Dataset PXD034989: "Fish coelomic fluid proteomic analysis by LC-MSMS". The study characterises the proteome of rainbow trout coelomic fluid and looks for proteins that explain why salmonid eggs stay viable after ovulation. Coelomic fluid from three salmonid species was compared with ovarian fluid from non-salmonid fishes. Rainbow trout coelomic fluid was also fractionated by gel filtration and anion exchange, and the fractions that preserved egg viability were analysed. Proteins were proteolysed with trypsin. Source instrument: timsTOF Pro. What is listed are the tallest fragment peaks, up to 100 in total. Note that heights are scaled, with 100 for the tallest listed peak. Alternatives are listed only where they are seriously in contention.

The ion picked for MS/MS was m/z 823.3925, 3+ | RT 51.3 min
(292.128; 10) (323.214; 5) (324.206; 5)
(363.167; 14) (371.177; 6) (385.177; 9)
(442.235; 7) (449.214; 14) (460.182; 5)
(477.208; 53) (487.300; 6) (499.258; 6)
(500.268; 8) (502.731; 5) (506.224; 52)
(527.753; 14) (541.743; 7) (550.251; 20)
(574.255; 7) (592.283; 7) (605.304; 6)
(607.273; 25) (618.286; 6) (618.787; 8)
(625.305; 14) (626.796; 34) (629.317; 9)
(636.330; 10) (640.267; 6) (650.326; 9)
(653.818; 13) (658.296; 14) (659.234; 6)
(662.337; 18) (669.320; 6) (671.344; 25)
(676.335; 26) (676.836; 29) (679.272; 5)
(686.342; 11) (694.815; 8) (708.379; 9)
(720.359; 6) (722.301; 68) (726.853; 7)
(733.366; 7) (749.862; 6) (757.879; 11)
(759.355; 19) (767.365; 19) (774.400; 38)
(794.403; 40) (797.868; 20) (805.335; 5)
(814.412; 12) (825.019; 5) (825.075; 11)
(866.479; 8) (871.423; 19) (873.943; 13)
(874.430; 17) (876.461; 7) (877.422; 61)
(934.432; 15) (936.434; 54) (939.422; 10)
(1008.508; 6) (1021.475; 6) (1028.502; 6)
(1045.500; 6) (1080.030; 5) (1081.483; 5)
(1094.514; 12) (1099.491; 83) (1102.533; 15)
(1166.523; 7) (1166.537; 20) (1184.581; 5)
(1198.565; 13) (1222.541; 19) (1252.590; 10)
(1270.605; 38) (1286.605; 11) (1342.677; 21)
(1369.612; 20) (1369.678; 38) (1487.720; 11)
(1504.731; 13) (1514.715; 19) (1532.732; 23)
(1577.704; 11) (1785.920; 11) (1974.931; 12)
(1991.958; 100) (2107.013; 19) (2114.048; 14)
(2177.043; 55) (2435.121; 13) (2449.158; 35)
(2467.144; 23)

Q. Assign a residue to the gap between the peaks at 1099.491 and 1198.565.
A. Gap 99.074: valine (V), residue mass 99.068.

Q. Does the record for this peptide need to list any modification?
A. Yes, this peptide carries oxidation on M21.

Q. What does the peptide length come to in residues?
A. 22 residues in total.

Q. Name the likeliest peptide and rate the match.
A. YQANPPKPTDASVYLTDTPDM(+15.99)K - confident, 99%

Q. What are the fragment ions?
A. b(2) = 292.128, b(3) = 363.167, a(4) = 449.214, b(4)-NH3 = 460.182, b(4) = 477.208, b(9)++ = 499.258, y(4) = 506.224, y(9)-NH3++ = 541.743, y(9)++ = 550.251, b(5) = 574.255, b(11)++ = 592.283, y(5) = 607.273, b(12)-H2O++ = 626.796, internal-PPKPTD = 636.330, b(13)-H2O++ = 676.335, b(13)-H2O++ iso1 = 676.836, y(6) = 722.301, y(7)-CH4SO = 759.355, y(7)-H2O = 805.335, b(15)-H2O++ = 814.412, b(16)++ = 873.943, y(8) = 936.434, y(20)-H2O++ = 1080.030, y(9)-H2O = 1081.483, b(10)-H2O = 1094.514, y(9) = 1099.491, b(11)-NH3 = 1166.537, y(10) = 1198.565, b(12)-H2O = 1252.590, b(12) = 1270.605, b(13) = 1369.678, a(14) = 1504.731, b(14)-H2O = 1514.715, b(14) = 1532.732, y(18)-NH3 = 1974.931, y(18) = 1991.958, y(20) = 2177.043
Apparently also in the isolation window: M(+15.99)RPVETFPQFGGSSC(+57.02)TGEAIQR [z=3] - y(4) = 487.300, b(4) = 500.268, b(7) = 877.422, y(9) = 1021.475, b(9) = 1102.533, y(12) = 1222.541, y(13) = 1369.612